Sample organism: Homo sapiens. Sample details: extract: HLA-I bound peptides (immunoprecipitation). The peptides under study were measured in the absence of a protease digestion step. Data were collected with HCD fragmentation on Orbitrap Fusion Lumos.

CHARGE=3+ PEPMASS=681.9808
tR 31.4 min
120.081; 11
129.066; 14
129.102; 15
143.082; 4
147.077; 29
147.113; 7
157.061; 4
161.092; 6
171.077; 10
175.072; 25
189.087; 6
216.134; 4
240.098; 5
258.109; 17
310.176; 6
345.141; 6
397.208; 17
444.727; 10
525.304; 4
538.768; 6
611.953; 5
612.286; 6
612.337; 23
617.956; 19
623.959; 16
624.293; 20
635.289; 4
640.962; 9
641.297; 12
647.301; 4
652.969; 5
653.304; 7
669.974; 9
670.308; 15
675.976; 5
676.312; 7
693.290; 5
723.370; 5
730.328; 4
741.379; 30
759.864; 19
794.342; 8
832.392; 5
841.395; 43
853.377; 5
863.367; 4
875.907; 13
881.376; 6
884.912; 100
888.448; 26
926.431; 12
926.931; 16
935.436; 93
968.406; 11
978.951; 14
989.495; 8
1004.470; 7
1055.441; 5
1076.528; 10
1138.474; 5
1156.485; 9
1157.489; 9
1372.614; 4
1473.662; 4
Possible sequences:
#1 SSTSYNRGDSTFESKSYK (confident, 99%)
Modifications: none
Mass error: +1.2 ppm
Cleavages seen: 15 of 17
From protein: Fibrinogen alpha chain (FGA, P02671)
Protein positions: 585-602
Species: Homo sapiens
Precursor neutral mass: 2042.921 Da
Stretches of unproven order: N6-G8
Marked peaks:
imm. F: 120.081
y1-H2O: 129.102
a2: 147.077
y1: 147.113
b2-H2O: 157.061
int. ST-CO: 161.092
int. ST-H2O: 171.077
b2: 175.072
int. ST: 189.087
int. SK: 216.134
b3-H2O: 258.109
y2: 310.176
b4-H2O: 345.141
y3: 397.208
y7^2+: 444.727
y4: 525.304
y9^2+: 538.768
y5: 612.337
y16^3+: 623.959
y16^3+ iso1: 624.293
y17^3+: 652.969
y17^3+ iso1: 653.304
precursor-H2O^3+: 675.976
precursor-NH3^3+: 676.312
y6-H2O: 723.370
y6: 741.379
y13^2+: 759.864
y14-H2O^2+: 832.392
y14^2+: 841.395
b8: 853.377
y15-H2O^2+: 875.907
y15^2+: 884.912
y7: 888.448
y16-H2O^2+: 926.431
y16-NH3^2+: 926.931
y16^2+: 935.436
b9: 968.406
y17^2+: 978.951
y8: 989.495
b10: 1055.441
y9: 1076.528
b11-H2O: 1138.474
b11: 1156.485
b11 iso1: 1157.489